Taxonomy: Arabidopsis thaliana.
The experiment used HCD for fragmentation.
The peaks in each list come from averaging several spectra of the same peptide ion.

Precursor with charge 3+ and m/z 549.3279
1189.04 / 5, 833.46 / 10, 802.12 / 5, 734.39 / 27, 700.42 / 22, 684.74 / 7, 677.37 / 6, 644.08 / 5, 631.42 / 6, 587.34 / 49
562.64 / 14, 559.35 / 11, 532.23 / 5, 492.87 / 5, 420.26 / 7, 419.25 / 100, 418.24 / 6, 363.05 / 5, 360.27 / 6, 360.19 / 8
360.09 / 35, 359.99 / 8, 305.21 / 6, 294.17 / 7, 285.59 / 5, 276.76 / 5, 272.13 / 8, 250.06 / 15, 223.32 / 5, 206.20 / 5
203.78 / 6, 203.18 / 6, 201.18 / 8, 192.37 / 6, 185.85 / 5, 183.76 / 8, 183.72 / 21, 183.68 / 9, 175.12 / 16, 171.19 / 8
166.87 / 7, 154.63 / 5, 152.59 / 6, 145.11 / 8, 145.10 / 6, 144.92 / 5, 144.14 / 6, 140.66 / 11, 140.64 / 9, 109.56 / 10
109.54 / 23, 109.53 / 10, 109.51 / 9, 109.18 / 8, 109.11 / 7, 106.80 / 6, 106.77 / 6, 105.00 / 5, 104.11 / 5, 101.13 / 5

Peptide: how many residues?
Residue count: 13.

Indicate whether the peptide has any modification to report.
Yes, modified as follows: an iTRAQ 8-plex tag on the N-terminus.

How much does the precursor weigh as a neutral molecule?
Applying (m/z − 1.00728) × 3 yields 1644.962 Da.

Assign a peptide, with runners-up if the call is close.
[+304.2054]-NPAIIVGAGLFNR
Chance of being right: 99%

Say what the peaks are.
y1 175.12
y2-NH3 272.13
tag ion 305.21
b1 419.25
b1 isotope 420.26
a3 559.35
b3 587.34
y6 677.37
b4 700.42
y7 734.39
y8 833.46

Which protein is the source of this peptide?
NADH dehydrogenase [ubiquinone] iron-sulfur protein 1, mitochondrial (EMB1467, Q9FGI6), residues 511 to 523.

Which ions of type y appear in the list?
y1, y6, y7 and y8.

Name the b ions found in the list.
b1, b3 and b4.

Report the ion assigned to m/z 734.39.
m/z 734.39 = y7; the last 7 residues (GAGLFNR), charge 1+.